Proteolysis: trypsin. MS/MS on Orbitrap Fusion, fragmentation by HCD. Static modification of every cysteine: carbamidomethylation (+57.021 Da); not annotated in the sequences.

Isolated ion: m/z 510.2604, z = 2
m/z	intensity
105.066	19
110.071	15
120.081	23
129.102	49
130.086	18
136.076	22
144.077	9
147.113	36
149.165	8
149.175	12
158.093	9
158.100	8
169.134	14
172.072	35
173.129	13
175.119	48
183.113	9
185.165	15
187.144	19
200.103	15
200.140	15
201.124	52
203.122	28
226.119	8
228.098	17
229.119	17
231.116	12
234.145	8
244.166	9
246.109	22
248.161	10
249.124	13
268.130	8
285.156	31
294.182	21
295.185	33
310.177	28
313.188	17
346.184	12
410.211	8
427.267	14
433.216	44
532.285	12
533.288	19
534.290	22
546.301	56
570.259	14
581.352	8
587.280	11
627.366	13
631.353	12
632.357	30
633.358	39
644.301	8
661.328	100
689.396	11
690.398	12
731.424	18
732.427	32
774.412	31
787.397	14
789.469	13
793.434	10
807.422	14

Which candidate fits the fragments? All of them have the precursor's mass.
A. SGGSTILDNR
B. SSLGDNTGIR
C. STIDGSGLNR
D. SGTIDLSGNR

Candidate D, SGTIDLSGNR. The matched b and y ions number 1 for A, 1 for B, 2 for C and 7 for D.

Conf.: 0.99
Marked peaks: y1-NH3 (158.093) | y1 (175.119) | b3-H2O (228.098) | b3 (246.109) | y3 (346.184) | y4 (433.216) | y5 (546.301) | y6-NH3 (644.301) | y6 (661.328) | y7 (774.412)